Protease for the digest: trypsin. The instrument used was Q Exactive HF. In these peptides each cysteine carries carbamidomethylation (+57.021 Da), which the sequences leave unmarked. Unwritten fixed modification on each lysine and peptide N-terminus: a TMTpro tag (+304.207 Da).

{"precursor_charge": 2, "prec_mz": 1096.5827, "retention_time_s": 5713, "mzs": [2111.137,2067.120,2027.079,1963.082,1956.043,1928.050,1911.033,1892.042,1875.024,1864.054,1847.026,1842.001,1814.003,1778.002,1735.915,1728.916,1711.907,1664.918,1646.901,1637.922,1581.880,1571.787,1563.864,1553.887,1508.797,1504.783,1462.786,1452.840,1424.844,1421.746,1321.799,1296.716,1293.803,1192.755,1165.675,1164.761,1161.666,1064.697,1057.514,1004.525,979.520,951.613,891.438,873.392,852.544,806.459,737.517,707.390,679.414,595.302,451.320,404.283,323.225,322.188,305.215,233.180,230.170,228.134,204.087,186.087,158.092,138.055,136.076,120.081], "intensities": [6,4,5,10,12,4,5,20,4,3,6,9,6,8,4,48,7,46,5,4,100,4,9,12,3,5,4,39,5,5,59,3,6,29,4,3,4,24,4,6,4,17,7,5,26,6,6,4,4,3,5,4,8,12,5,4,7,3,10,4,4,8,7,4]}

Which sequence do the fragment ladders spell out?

A neutral mass of 2191.151 Da follows from the precursor at m/z 1096.5827 with charge 2+.

Take a proton (1.007) as the start and read the b series from the N-terminus:
b1 737.517: +736.510 = K(+304.21) with the terminal +304.21
b2 852.544: +115.027 = D
b3 951.613: +99.069 = V
b4 1064.697: +113.084 = L/I
b5 1192.755: +128.058 = Q
b6 1321.799: +129.044 = E
b7 1452.840: +131.041 = M
b8 1581.880: +129.040 = E
b9 1728.916: +147.036 = M(+15.99)
b10 1842.001: +113.085 = L/I
b11 1956.043: +114.042 = N
b12 2027.079: +71.036 = A
Remainder from the last b ion to MH+ minus water: 147.07 = F

Matched to KDVLQEMEM(+15.99)LNAF, 2191.151 Da calc. Note that the steps do not separate L from I.

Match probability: 99%
Peak labels: {"737.52": "b1", "852.54": "b2", "951.61": "b3", "1064.70": "b4", "1192.76": "b5", "1321.80": "b6", "1452.84": "b7", "1581.88": "b8", "1728.92": "b9", "1842.00": "b10", "1956.04": "b11", "2027.08": "b12", "1563.86": "b8-H2O", "1664.92": "b9-CH4SO", "1778.00": "b10-CH4SO", "1892.04": "b11-CH4SO", "1963.08": "b12-CH4SO", "1164.76": "a5", "1293.80": "a6", "1424.84": "a7", "1553.89": "a8", "1814.00": "a10", "1928.05": "a11", "158.09": "int(NA-CO)", "186.09": "int(NA)", "228.13": "int(LN)", "120.08": "imm(F)", "305.22": "tag ion"}